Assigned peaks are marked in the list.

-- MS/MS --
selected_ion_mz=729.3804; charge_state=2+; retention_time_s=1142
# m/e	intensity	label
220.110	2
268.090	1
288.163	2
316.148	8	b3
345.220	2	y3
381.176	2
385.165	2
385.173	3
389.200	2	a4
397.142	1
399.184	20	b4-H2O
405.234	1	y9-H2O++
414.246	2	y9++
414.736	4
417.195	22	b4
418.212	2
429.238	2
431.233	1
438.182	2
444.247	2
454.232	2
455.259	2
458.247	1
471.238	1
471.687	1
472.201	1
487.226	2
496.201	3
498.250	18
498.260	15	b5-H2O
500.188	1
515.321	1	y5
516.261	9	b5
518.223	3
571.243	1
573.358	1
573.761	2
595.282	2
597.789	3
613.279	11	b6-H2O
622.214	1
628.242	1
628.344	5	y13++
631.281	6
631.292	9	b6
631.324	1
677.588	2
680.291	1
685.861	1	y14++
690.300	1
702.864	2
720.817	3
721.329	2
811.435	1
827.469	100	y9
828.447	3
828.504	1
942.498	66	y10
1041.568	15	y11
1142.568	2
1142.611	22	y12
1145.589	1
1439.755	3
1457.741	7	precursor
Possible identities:
1) SDITVDPGTGAVGLR	0.99
Modified residues: none; Calculated mass: 1456.7522 Da; Intensity explained: 75%; Bond coverage: 8 of 14; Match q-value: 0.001; Protein's organism: Caulobacter vibrioides; Observed mass: 1456.746 Da; Peptide ends: one end was not made by the enzyme

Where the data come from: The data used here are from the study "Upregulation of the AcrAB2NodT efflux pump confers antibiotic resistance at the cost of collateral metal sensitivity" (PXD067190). The sample was prepared from Caulobacter vibrioides. Enzymatic digestion was performed using trypsin. Spectra from timsTOF Pro.